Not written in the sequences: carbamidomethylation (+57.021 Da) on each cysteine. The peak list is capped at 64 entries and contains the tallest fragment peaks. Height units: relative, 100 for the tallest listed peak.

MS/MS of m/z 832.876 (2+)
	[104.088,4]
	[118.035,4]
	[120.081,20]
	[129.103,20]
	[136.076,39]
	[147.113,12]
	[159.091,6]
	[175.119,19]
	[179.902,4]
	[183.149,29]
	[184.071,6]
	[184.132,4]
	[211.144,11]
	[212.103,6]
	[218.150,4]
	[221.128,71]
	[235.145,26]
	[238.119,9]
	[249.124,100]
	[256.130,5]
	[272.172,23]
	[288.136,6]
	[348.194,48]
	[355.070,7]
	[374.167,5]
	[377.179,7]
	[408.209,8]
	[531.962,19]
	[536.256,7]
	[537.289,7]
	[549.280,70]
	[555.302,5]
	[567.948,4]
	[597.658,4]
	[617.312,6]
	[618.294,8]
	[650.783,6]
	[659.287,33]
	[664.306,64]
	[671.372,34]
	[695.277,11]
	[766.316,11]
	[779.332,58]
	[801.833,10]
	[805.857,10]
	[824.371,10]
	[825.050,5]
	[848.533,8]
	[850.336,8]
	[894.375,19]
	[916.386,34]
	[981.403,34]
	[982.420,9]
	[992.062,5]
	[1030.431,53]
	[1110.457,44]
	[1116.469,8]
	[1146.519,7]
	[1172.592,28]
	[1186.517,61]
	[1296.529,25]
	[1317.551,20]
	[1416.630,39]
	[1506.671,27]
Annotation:
147.11	y1
408.21	y4
695.28	y7
766.32	y8
894.38	y10
981.40	y11
1110.46	y12
1296.53	y13
1506.67	y15
256.13	b3
555.30	b5
129.10	y1-H2O
238.12	b3-H2O
537.29	b5-H2O
824.37	prec-NH3^2+
159.09	imm(W)
Best match: GTPLWESGAAGDDSSSK
Certainty: 99%
Theoretical neutral mass: 1663.7326 Da; Bond coverage: 10 of 16; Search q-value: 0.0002; Protein match: Pumillo RNA binding protein PUF1 (Tb10.70.2800, Q4FKQ5); Position in protein: 233-249; Protein's organism: Trypanosoma brucei; Residues whose order the peaks leave open: G1-T2, G8-A9, G11-D13

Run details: Taxonomy: Trypanosoma brucei. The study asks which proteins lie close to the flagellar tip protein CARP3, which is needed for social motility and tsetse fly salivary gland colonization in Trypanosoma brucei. The sample: material: cells; time: bloodstream form. Protein cleavage by trypsin. These spectra were measured on Q Exactive. Note that fragments of known charge are reported as if singly charged.